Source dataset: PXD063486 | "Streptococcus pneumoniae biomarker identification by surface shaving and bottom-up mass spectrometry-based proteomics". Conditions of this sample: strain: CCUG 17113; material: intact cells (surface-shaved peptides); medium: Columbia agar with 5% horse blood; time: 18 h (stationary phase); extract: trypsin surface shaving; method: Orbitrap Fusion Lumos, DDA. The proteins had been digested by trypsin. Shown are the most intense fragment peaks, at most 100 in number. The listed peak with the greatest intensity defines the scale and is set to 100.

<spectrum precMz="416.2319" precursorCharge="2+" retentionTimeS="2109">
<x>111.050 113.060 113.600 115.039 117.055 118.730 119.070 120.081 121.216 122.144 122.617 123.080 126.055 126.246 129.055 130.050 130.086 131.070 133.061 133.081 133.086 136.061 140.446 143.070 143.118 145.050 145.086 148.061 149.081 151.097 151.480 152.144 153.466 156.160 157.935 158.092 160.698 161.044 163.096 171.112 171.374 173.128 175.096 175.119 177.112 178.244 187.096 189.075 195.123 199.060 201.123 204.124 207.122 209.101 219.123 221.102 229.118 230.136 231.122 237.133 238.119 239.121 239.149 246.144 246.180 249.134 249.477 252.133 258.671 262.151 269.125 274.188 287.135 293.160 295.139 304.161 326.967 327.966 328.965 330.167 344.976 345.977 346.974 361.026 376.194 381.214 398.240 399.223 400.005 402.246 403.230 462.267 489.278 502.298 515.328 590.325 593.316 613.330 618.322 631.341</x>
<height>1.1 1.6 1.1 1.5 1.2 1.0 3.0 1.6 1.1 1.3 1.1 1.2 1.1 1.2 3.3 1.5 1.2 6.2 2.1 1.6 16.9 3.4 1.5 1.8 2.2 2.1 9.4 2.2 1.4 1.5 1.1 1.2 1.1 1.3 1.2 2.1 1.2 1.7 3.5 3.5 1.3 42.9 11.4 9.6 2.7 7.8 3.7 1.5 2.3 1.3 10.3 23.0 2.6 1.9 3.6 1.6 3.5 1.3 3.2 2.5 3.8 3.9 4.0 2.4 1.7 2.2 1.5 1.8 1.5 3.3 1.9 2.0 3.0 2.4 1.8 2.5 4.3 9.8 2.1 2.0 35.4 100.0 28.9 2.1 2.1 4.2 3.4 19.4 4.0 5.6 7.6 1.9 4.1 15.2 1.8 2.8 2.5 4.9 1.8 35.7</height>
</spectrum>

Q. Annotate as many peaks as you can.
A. y(1) = 175.119; y(2) = 304.161; y(3) = 403.230; y(4) = 502.298; y(5) = 631.341; b(2) = 201.123; b(3) = 330.167; y(1)-NH3 = 158.092; y(2)-NH3 = 287.135; y(5)-H2O = 613.330; a(2) = 173.128

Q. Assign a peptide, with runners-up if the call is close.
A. SLEVVER
ID confidence: strong
Alternatives: n/a